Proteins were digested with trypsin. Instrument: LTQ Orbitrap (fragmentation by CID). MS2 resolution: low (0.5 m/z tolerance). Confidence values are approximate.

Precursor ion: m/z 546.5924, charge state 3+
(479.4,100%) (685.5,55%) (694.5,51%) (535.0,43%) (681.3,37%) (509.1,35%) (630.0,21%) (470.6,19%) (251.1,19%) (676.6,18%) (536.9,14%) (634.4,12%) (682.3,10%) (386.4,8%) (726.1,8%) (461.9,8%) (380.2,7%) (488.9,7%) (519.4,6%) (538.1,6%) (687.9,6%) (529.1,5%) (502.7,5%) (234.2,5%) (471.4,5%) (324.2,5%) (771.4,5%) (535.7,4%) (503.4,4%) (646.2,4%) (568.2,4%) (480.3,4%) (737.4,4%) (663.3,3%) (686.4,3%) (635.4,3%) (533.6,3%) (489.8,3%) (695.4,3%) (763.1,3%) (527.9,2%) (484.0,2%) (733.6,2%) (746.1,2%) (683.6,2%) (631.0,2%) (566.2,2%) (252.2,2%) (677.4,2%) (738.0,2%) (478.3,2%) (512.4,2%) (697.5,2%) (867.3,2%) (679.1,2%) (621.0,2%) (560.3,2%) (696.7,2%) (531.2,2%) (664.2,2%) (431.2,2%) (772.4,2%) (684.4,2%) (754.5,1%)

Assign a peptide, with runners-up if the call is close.
LHEGEDWHDTATVK 0.99

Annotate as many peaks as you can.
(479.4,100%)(y8²⁺) (685.5,55%)(y12-H2O²⁺) (694.5,51%)(y12²⁺) (535.0,43%)(n/a) (681.3,37%)(b6) (509.1,35%)(y13³⁺) (630.0,21%)(y11²⁺) (470.6,19%)(y8-H2O²⁺ or y8-NH3²⁺) (251.1,19%)(b2) (676.6,18%)(n/a) (536.9,14%)(y9²⁺) (634.4,12%)(y6) (682.3,10%)(b6 isotope) (386.4,8%)(y7²⁺) (726.1,8%)(n/a) (461.9,8%)(n/a) (380.2,7%)(b3) (488.9,7%)(n/a) (519.4,6%)(y5) (538.1,6%)(n/a) (687.9,6%)(n/a) (529.1,5%)(n/a) (502.7,5%)(n/a) (234.2,5%)(n/a) (471.4,5%)(n/a) (324.2,5%)(n/a) (771.4,5%)(y7) (535.7,4%)(n/a) (503.4,4%)(n/a) (646.2,4%)(n/a) (568.2,4%)(n/a) (480.3,4%)(n/a) (737.4,4%)(n/a) (663.3,3%)(b6-H2O) (686.4,3%)(n/a) (635.4,3%)(y6 isotope) (533.6,3%)(n/a) (489.8,3%)(n/a) (695.4,3%)(n/a) (763.1,3%)(n/a) (527.9,2%)(n/a) (484.0,2%)(n/a) (733.6,2%)(n/a) (746.1,2%)(n/a) (683.6,2%)(n/a) (631.0,2%)(n/a) (566.2,2%)(b5) (252.2,2%)(n/a) (677.4,2%)(n/a) (738.0,2%)(n/a) (478.3,2%)(n/a) (512.4,2%)(n/a) (697.5,2%)(n/a) (867.3,2%)(n/a) (679.1,2%)(n/a) (621.0,2%)(n/a) (560.3,2%)(n/a) (696.7,2%)(n/a) (531.2,2%)(n/a) (664.2,2%)(b6-H2O isotope) (431.2,2%)(n/a) (772.4,2%)(y7 isotope) (684.4,2%)(n/a) (754.5,1%)(n/a)

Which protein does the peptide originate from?
Bet v I/Major latex protein domain-containing protein (KIW84_044616, A0A9D4XGP8, Pisum sativum), residues 43 to 56.